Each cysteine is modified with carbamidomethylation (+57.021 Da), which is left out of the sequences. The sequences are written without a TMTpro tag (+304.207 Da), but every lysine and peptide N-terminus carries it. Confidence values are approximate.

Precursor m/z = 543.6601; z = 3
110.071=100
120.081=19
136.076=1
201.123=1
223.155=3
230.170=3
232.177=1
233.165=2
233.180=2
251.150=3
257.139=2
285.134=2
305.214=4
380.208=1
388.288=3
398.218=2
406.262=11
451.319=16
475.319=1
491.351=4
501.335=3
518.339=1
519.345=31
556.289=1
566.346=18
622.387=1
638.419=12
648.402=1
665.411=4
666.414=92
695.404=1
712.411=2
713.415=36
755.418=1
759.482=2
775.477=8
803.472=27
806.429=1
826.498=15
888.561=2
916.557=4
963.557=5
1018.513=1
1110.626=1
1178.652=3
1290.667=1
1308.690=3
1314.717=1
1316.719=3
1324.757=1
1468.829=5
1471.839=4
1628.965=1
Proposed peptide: TIFHLFDK
ID confidence: very high
Modifications: only the fixed ones
Theoretical neutral mass: 1627.9583 Da
Precursor error: +0.1 ppm
Intensity explained: 90%
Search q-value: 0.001
From protein: Exocyst complex component 5 (Exoc5, P97878)
Location: 491-498
Precursor neutral mass: 1627.958 Da
Termini: one end was not made by the enzyme
Order taken from the database: none
Ion assignments: {"H immonium": 110.07, "F immonium": 120.08, "internal-HL-CO": 223.16, "internal-HL": 251.15, "internal-FH-CO": 257.14, "internal-FH": 285.13, "whole tag": 305.21, "internal-IFH": 398.22, "b1": 406.26, "y1": 451.32, "a2": 491.35, "b2-H2O": 501.34, "b2": 519.35, "y2": 566.35, "a3": 638.42, "b3-H2O": 648.40, "b3": 666.41, "y3-H2O": 695.40, "y3": 713.42, "a4": 775.48, "b4": 803.47, "y4": 826.50, "a5": 888.56, "b5": 916.56, "y5": 963.56, "y6": 1110.63, "b7": 1178.65, "precursor": 1628.97}

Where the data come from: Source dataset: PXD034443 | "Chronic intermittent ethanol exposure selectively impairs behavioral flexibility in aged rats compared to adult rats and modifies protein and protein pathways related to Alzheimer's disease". Sample species: Rattus norvegicus. Experimental condition: material: hippocampus; time: aged (70 weeks old at start); tmt mix: ethanol gavage and water gavage rats; fraction: 23. Proteins were digested with trypsin. Source instrument: Q Exactive HF.